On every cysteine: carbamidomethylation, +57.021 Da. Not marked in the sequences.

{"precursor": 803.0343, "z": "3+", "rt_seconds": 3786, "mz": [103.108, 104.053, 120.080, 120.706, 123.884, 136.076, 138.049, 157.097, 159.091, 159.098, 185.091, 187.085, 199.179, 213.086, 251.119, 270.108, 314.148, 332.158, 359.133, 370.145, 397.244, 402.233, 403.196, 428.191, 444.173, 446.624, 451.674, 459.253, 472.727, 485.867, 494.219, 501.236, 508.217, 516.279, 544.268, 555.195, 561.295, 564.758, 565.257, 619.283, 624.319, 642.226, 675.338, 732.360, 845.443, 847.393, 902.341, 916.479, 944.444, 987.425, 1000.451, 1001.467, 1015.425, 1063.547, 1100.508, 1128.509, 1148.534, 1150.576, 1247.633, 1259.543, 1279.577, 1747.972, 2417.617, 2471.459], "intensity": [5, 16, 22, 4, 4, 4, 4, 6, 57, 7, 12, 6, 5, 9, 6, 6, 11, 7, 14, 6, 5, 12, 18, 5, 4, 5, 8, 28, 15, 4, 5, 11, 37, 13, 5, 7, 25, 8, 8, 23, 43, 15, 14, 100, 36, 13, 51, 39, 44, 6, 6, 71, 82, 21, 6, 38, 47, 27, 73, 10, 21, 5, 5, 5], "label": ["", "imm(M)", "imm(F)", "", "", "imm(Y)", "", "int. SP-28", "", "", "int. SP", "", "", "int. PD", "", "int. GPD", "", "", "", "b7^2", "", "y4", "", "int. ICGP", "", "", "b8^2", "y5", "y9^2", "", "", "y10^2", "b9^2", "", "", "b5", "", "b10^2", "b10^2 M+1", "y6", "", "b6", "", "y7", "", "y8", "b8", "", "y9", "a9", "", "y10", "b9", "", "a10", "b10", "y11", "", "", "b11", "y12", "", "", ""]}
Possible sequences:
* NMHGDSPYLIMFGPDICGPGTK: 0.99
Monoisotopic mass: 2406.0807 Da; Mass error: +0.2 ppm; Share of listed intensity explained: 60%; Cleavages seen: 14 of 21; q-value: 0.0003; Protein: Calreticulin (LOC116307343, A0A6P8J0L6); Measured neutral mass: 2406.081 Da; Order taken from the database: N1-D5, P19-K22

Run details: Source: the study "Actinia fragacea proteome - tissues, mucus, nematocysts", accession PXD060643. Organism(s): Actinia fragacea. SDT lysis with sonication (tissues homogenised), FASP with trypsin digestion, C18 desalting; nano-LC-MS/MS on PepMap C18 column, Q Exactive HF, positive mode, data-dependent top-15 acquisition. Recorded for this sample: extract: SDT buffer protein extract, trypsin digest. enzyme=trypsin. The spectra were recorded on Q Exactive HF.